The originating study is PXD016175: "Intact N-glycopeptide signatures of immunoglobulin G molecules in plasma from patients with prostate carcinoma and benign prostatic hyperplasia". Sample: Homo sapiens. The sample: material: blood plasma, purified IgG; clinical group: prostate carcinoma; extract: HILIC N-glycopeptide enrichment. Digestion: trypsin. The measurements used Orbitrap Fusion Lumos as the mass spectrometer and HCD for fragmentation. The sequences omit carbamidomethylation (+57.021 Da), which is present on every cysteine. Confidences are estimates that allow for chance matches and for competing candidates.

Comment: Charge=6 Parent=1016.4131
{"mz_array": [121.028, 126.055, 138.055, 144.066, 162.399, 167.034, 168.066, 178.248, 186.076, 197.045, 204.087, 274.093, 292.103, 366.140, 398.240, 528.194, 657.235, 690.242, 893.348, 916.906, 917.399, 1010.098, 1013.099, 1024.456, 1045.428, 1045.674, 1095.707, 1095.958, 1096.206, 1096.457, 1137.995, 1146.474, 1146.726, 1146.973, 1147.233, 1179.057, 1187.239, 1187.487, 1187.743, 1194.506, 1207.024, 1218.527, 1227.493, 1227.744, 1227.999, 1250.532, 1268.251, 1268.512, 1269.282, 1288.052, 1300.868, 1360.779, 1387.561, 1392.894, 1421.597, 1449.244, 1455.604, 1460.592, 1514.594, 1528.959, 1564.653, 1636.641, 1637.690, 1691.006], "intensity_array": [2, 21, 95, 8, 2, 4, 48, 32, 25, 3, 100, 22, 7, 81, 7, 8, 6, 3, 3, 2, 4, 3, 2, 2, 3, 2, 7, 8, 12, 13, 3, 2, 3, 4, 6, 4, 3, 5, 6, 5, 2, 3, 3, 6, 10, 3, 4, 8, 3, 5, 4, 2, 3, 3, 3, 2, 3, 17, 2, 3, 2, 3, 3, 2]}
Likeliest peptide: none found
Neutral mass: 6092.435 Da